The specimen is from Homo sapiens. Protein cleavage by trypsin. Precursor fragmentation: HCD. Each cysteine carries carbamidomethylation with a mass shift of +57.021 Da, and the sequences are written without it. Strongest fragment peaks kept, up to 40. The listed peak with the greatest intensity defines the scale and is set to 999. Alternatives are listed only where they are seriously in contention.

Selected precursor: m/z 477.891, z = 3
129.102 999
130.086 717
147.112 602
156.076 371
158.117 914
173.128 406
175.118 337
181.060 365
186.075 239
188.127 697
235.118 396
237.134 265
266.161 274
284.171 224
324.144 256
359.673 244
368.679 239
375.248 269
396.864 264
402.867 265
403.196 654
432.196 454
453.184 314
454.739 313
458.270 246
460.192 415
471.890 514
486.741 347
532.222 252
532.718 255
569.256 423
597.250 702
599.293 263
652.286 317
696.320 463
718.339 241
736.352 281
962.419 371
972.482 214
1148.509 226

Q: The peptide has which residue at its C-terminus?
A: K, lysine.

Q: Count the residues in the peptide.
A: It contains 11 residues.

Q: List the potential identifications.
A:
  (pyro)-QNPHHVHEWHK: high

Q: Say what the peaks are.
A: 129.102 = y1-H2O, 130.086 = y1-NH3, 147.112 = y1, 266.161 = y2-H2O, 284.171 = y2, 359.673 = y5-H2O(2+), 368.679 = y5(2+), 402.867 = y9(3+), 432.196 = a4, 453.184 = internal-HEW, 460.192 = b4, 471.890 = precursor-H2O(3+), 486.741 = y7(2+), 569.256 = a5, 597.250 = b5, 599.293 = y4, 696.320 = b6, 718.339 = y5-H2O, 736.352 = y5, 962.419 = b8, 972.482 = y7, 1148.509 = b9